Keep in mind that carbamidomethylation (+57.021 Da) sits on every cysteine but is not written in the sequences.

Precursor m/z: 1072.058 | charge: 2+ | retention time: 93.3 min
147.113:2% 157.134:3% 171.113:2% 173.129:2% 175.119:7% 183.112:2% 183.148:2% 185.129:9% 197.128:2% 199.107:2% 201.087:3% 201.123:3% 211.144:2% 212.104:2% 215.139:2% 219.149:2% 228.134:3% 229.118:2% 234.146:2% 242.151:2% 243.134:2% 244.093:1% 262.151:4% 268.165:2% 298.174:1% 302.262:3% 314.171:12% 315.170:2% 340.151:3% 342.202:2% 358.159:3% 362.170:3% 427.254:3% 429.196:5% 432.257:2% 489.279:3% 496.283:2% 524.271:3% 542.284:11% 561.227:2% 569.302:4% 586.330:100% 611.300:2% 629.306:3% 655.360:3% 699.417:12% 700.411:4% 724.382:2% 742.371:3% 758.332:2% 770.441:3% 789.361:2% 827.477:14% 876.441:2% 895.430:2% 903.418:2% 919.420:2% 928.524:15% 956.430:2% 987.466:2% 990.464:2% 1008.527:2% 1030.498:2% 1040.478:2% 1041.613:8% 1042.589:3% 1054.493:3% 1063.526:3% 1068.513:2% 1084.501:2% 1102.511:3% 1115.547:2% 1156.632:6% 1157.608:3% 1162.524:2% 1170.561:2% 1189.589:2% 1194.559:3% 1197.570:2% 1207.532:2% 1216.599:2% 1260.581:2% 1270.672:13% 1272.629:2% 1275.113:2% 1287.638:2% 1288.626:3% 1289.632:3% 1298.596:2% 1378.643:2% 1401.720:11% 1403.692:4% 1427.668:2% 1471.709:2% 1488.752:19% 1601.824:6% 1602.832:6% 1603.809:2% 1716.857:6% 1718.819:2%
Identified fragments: 175.119 is y1 +R | 262.151 is y2 +S | 432.257 is y4 +GL | 489.279 is y5 +G | 586.330 is y6 +P | 699.417 is y7 +I | 770.441 is y8 +A | 827.477 is y9 +G | 928.524 is y10 +T | 1041.613 is y11 +L | 1156.632 is y12 +D | 1270.672 is y13 +N | 1401.720 is y14 +M | 1488.752 is y15 +S | 1601.824 is y16 +L | 1716.857 is y17 +D | 185.129 is b2 +LA | 314.171 is b3 +E | 427.254 is b4 +L | 542.284 is b5 +D | 655.360 is b6 +L | 987.466 is b9 +SMN | 1102.511 is b10 +D | 569.302 is y6-NH3 | 1471.709 is y15-NH3 | 524.271 is b5-H2O | 724.382 is b7-H2O | 1084.501 is b10-H2O | 1197.570 is b11-H2O | 1427.668 is b14-NH3 | 157.134 is a2 | 1063.526 is precursor-NH3^2 | 171.113 is int(GL) | 173.129 is int(LS-CO) | 183.112 is int(LS-H2O) | 183.148 is int(IP-CO) | 197.128 is int(LT-H2O) | 201.087 is int(AE) | 201.123 is int(LS) | 211.144 is int(IP) | 212.104 is int(PGG) | 215.139 is int(LT) | 228.134 is int(GGL) | 229.118 is int(LD) | 242.151 is int(GAI) | 243.134 is int(EL) | 268.165 is int(IPG) | 340.151 is int(ELD-H2O) | 342.202 is int(LDL) | 358.159 is int(ELD) | 429.196 is int(AELD) | 1602.832 is y16 13C
Interpretation: LAELDLSMNDLTGAIPGGLSR
Estimated confidence: almost certain, 99%
Lower-ranked matches: none in contention
Elemental formula: C91H155N25O32S; Calculated monoisotopic mass: 2142.0991 Da; Explained intensity: 77%; Backbone bonds with an ion: 18 of 20; Organism: Ectocarpus siliculosus; Stretches of unproven order: L1-A2, G18-L19

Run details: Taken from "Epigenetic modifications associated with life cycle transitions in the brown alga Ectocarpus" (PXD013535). The origin of the sample is Ectocarpus siliculosus. Recorded for this sample: strain: Ec32; material: histones from isolated nuclei; extract: acid-extracted histones, SDS-PAGE gel band, protease digest. The protease used was trypsin. The peptide ions were fragmented by HCD; the mass spectrometer was Q Exactive HF-X.